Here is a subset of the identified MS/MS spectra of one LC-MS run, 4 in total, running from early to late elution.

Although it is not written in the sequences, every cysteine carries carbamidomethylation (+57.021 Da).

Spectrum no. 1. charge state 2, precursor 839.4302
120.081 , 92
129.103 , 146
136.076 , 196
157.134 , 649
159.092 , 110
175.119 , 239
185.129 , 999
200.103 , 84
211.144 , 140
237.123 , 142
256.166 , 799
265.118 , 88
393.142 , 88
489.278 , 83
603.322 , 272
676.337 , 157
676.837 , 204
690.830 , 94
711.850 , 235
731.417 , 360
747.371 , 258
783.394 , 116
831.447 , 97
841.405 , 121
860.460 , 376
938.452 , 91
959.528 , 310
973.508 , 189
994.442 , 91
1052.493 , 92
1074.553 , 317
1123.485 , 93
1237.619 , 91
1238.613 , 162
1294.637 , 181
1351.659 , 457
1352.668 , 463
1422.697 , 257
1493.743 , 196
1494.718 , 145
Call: ALAAGGYDVEKNNSRI
How sure: almost certain
Matched intensity: 76%
Bond coverage: 11 of 15
Fragment ions:
immonium Y 136.076
a2 157.134
b2 185.129
int. AAG 200.103
b3 256.166
int. GGYD 393.142
y4 489.278
y5 603.322
y12^2+ 676.337
y12^2+ 13C 676.837
y13^2+ 711.850
y6 731.417
y14^2+ 747.371
y7 860.460
y8 959.528
y9 1074.553
y10 1237.619
y11 1294.637
y12 1351.659
y12 13C 1352.668
y13 1422.697
y14 1493.743

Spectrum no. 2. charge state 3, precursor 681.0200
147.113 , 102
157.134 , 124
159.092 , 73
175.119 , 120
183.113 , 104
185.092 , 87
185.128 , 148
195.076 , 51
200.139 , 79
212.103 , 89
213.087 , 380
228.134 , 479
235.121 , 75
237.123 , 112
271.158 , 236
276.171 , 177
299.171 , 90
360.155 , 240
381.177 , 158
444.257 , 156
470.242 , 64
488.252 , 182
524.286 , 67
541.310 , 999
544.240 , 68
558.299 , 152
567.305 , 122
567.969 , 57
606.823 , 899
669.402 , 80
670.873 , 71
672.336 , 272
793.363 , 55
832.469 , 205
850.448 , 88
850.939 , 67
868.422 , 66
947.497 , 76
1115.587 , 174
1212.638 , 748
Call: [+43.0058]-ALNPDFKPPADYKPPATR
How sure: almost certain
Matched intensity: 83%
Bond coverage: 11 of 17
Fragment ions:
y1 175.119
int. PD-CO 185.092
a2 200.139
int. NP 212.103
int. PD 213.087
b2 228.134
y5^2+ 271.158
int. FK 276.171
int. PDF 360.155
int. PPAD 381.177
y4 444.257
int. PDFK 488.252
y5-NH3 524.286
y5 541.310
int. PPADY 544.240
y10^2+ 558.299
y11^2+ 606.823
y6 669.402
y12^2+ 670.873
int. PPADYK 672.336
y7 832.469
y15^2+ 850.448
y8 947.497
y10 1115.587
y11 1212.638

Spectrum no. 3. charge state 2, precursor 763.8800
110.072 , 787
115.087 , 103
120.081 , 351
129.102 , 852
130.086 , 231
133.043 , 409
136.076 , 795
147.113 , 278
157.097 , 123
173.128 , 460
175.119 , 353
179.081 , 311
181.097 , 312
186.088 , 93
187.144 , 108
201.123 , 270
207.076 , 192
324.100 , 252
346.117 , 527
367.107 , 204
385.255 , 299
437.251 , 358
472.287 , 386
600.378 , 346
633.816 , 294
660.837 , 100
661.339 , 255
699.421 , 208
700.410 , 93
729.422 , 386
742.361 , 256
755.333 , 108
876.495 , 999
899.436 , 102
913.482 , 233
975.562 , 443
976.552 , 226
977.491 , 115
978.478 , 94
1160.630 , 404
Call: [+43.0058]-YCGQVFEKSPLR
How sure: highly likely
Matched intensity: 49%
Bond coverage: 9 of 11
Fragment ions:
immonium F 120.081
immonium C(cam) 133.043
immonium Y 136.076
y1 175.119
a1 179.081
int. GQ 186.088
b1 207.076
int. CGQ 346.117
b2 367.107
y3 385.255
y4 472.287
y5 600.378
y11^2+ 660.837
y6 729.422
y7 876.495
y8 975.562

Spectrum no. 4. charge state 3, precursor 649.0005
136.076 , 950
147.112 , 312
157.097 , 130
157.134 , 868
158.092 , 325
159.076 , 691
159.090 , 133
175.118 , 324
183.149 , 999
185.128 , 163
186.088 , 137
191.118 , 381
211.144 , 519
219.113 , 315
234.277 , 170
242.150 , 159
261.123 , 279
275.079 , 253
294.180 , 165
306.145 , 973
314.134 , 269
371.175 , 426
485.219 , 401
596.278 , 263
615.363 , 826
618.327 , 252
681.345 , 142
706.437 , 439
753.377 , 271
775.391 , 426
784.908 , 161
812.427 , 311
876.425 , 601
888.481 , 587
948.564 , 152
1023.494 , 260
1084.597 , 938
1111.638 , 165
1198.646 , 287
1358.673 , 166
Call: SAFAPICNPVLCPWGKK
How sure: almost certain
Matched intensity: 42%
Bond coverage: 10 of 16
Fragment ions:
y1 147.112
b2 159.076
immonium W 159.090
b3 306.145
int. PIC 371.175
int. PICN 485.219
y5 615.363
int. PVLCPW 753.377
y6 775.391
y13^2+ 784.908
y7 888.481
y9 1084.597
y10 1198.646
y11 1358.673

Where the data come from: Taxonomy: Homo sapiens. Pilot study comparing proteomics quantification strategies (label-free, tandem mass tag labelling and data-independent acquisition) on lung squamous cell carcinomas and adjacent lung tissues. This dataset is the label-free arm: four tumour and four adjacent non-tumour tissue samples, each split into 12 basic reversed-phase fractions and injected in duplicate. Sample conditions: material: lung tissue; clinical group: lung squamous cell carcinoma tumor; method: label-free LC-MS/MS, Q Exactive, basic reversed-phase fractionation; fraction: bRPLC fraction 07. Note that fragmentation was by HCD.